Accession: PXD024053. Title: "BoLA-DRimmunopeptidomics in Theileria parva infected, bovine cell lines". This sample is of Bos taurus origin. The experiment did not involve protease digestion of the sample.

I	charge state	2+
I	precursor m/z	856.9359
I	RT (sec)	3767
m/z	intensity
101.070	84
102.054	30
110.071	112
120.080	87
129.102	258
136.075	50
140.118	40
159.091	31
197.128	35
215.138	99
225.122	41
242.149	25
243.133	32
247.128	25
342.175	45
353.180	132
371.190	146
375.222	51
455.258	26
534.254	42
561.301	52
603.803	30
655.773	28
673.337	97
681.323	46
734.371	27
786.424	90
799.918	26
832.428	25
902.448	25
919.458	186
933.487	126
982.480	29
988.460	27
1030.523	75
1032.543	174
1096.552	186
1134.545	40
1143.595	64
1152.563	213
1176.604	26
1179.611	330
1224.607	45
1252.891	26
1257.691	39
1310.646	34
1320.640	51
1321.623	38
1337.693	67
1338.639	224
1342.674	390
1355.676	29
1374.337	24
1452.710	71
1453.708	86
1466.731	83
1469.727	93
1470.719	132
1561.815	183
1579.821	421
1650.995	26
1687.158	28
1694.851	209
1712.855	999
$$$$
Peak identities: y2 247.128, y3 375.222, y4 561.301, y6 832.428, y7 919.458, y8 1032.543, y9 1179.611, y10 1342.674, y11 1470.719, b2 243.133, b3 371.190, b4 534.254, b5 681.323, b9 1152.563, b10 1338.639, b11 1466.731, b12 1579.821, y11-H2O 1452.710, y11-NH3 1453.708, b2-H2O 225.122, b3-H2O 353.180, b9-H2O 1134.545, b10-H2O 1320.640, b10-NH3 1321.623, b12-H2O 1561.815, a1 102.054, a2 215.138, a10 1310.646, parent 1712.855, int LQ 242.149, imm Q 101.070, imm F 120.080, imm Y 136.075, imm W 159.091
Proposed peptides:
- ELQYFISRDWKLD 0.99
Formula: C80H117N19O23; Monoisotopic mass: 1711.8570 Da; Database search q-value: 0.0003; Protein: Golgi apparatus protein 1 (GLG1, A0AAA9SE43); Residues whose order the peaks leave open: E1-L2, R8-D9